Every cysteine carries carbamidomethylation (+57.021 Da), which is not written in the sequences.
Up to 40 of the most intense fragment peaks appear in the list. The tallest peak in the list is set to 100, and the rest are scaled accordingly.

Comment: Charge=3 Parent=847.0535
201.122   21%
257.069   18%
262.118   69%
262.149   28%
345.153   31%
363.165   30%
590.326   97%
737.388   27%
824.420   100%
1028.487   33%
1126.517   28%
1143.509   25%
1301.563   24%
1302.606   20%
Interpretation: FNTIGVSDGISM[+15.9949]GTDGM[+15.9949]SFSLQSR
Match confidence: fairly high
Calculated mass: 2538.1367 Da | Error: +0.8 ppm | Explained intensity: 88% | Backbone bonds with an ion: 9 of 23 | Measured neutral mass: 2538.139 Da
Annotation:
- 201.122: int(IS)
- 262.118: b2+
- 262.149: y2+
- 345.153: b3-H2O+
- 363.165: b3+
- 590.326: y5+
- 737.388: y6+
- 824.420: y7+
- 1028.487: y9+
- 1143.509: y10+
- 1301.563: y12+

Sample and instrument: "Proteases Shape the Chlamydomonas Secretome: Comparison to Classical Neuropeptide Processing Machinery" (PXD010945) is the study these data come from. The sample was prepared from Chlamydomonas reinhardtii. Soluble mating secretome separated by SDS-PAGE, gel slices in-gel digested with trypsin; nanoUPLC C18 reversed-phase, 3-35% acetonitrile gradient, Orbitrap Fusion DDA; Mascot search. The sample: material: soluble secretome of mating gametes; extract: SDS-PAGE gel slice, tryptic digest. The digestion used trypsin. Instrument of acquisition: Orbitrap Fusion.